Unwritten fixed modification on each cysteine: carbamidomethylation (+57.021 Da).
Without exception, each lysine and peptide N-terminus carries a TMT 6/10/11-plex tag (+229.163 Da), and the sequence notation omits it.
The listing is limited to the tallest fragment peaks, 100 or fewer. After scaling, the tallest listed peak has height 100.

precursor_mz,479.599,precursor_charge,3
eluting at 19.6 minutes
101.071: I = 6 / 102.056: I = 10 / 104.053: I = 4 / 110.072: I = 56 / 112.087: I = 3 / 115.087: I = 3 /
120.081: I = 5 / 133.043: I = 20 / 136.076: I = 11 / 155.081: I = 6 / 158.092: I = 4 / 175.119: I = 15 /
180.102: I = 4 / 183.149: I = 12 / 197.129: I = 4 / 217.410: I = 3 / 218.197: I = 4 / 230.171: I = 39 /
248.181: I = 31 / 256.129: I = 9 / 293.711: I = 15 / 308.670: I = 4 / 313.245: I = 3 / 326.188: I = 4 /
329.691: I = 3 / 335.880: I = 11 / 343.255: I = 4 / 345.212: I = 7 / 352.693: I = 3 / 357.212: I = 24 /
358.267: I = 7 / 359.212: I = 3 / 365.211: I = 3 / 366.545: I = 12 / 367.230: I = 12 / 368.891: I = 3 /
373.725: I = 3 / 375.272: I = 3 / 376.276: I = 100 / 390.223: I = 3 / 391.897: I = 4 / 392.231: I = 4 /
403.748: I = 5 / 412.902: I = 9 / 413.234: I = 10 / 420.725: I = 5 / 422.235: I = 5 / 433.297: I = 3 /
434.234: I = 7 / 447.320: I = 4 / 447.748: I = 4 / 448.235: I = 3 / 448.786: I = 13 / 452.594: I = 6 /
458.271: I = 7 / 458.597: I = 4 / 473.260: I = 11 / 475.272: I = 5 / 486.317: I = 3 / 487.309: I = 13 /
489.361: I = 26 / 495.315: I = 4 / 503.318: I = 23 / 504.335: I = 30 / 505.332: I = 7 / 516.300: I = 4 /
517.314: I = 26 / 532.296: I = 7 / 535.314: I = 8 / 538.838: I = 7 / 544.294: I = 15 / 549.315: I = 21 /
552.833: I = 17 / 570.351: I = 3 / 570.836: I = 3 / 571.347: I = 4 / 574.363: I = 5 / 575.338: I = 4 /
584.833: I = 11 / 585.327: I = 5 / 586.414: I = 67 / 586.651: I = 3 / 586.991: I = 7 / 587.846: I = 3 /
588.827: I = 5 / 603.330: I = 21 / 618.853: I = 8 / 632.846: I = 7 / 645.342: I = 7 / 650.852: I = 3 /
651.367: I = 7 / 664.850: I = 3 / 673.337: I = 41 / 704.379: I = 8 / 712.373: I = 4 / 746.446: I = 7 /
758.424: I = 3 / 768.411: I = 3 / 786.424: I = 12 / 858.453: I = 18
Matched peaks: {"101.071": "imm. Q", "102.056": "imm. E", "104.053": "imm. M", "230.171": "cleaved tag", "326.188": "y3(2+)", "358.267": "y1-H2O", "359.212": "b1", "376.276": "y1", "473.260": "b2", "487.309": "y2-NH3", "504.335": "y2", "516.300": "a3", "544.294": "b3", "645.342": "a4", "651.367": "y3", "673.337": "b4", "746.446": "y4-H2O", "758.424": "a5", "768.411": "b5-H2O", "786.424": "b5"}
Match: ENAELM[Oxidation]QK, firm
PTMs: oxidation on M6; Calculated monoisotopic mass: 1435.7747 Da; Explained intensity: 31%; Backbone bonds with an ion: 7 of 7; Order taken from the database: none

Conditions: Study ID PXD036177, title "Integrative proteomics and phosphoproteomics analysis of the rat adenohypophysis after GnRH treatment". Sample organism: Rattus norvegicus. Conditions of this sample: material: adenohypophysis; multiplexed conditions: negative control and GnRH (gonadorelin) treated. Protease for the digest: trypsin. Instrument: Q Exactive HF; fragmentation: HCD.